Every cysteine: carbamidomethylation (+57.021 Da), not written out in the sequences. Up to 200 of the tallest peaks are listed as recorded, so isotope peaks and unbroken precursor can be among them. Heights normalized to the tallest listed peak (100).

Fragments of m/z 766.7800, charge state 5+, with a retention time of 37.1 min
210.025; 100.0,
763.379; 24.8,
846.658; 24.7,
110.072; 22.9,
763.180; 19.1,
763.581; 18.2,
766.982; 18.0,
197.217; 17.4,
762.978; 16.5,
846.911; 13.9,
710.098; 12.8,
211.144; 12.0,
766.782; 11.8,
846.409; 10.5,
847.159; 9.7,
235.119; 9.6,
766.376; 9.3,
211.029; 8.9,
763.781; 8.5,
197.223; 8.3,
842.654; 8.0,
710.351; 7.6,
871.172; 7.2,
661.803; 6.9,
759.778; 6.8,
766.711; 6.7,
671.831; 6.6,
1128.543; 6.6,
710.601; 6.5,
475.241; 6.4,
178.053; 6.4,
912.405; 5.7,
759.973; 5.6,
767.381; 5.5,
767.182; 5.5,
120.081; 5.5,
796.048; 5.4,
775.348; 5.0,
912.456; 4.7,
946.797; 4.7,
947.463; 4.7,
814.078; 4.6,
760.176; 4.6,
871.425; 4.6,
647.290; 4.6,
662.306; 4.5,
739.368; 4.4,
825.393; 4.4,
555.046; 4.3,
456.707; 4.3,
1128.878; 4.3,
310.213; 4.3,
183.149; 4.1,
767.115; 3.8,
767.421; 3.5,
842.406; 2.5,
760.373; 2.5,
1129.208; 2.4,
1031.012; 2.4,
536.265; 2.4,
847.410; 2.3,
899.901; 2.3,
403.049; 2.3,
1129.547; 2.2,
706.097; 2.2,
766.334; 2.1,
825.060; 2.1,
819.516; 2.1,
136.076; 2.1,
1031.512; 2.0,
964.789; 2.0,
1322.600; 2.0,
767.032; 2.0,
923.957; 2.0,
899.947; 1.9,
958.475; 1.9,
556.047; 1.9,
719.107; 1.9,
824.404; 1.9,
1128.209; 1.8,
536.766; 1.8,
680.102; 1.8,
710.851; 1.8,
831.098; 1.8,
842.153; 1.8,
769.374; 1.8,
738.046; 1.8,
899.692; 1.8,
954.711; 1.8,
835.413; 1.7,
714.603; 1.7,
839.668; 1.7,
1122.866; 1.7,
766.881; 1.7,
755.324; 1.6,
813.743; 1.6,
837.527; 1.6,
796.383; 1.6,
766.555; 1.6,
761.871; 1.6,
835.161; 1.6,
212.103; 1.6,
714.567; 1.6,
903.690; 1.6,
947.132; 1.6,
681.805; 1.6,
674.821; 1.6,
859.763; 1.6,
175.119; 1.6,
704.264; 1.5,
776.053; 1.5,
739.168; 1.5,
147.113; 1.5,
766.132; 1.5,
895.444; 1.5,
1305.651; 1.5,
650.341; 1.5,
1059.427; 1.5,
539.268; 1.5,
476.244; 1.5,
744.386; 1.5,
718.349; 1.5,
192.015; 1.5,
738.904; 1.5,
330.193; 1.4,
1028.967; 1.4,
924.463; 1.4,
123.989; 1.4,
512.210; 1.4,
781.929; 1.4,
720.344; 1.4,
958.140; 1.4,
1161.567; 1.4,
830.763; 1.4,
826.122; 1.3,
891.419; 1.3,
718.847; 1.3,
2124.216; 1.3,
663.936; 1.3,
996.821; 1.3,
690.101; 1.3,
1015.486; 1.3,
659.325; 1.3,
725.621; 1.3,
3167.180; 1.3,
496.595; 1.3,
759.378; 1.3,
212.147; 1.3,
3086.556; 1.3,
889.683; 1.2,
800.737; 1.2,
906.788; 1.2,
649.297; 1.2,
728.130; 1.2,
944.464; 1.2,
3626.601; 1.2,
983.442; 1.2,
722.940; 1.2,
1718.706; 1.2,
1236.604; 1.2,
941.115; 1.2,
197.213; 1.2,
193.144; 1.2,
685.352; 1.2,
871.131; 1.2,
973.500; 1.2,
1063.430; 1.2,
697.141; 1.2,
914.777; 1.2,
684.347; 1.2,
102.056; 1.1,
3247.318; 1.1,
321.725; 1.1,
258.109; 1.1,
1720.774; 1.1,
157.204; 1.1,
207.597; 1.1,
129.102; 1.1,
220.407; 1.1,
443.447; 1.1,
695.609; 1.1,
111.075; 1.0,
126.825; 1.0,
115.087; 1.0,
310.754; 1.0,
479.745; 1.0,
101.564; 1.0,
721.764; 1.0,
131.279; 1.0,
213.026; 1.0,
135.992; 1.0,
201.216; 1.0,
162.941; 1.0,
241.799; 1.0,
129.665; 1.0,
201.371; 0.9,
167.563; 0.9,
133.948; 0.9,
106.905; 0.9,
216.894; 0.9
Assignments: 175.12 = y1 | 475.24 = y3 | 647.29 = y5 | 775.35 = y6 | 912.41 = y7 | 456.71 = y7^2+ | 983.44 = y8 | 1322.60 = y11 | 661.80 = y11^2+ | 718.35 = y12^2+ | 776.05 = y19^3+ | 813.74 = y20^3+ | 1128.21 = y29^3+ | 697.14 = y30^5+ | 739.17 = y32^5+ | 235.12 = b2 | 479.75 = b9^2+ | 906.79 = b24^3+ | 330.19 = b3-H2O | 539.27 = b10-H2O^2+ | 762.98 = precursor-H2O^5+ | 763.18 = precursor-NH3^5+ | 310.21 = PLV internal | 512.21 = PNQGD internal | 744.39 = PRPQQH internal | 110.07 = imm H | 120.08 = imm F | 136.08 = imm Y | 111.08 = imm H isotope | 476.24 = y3 isotope | 662.31 = y11^2+ isotope | 718.85 = y12^2+ isotope | 739.37 = y32^5+ isotope | 763.38 = precursor-NH3^5+ isotope | 763.58 = precursor-NH3^5+ 2nd isotope | 763.78 = precursor-NH3^5+ 3rd isotope | 814.08 = y20^3+ isotope | 1128.54 = y29^3+ isotope | 1128.88 = y29^3+ 2nd isotope | 1129.21 = y29^3+ 3rd isotope
Suggested sequence: HPLVPNQGDHSAHLPRPQQHFLPNQAHQGDHYR selected as M+1
Probability correct: 25%
Runners-up: HPLVPN(deam)QGDHSAHLPRPQQHFLPNQAHQGDHYR (confidence 20%); HPLVPNQGDHSAHLPRPQQ(deam)HFLPNQAHQGDHYR (confidence 15%); HPLVPNQGDHSAHLPRPQ(deam)QHFLPNQAHQGDHYR (confidence 15%)
Observed mass: 3828.864 Da (M+1 peak)

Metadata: The sample under study is from Homo sapiens. Conditions of this sample: strain: HEK293; material: cells; fraction: 06. Proteins were proteolysed with trypsin. Note that fragmentation was by HCD.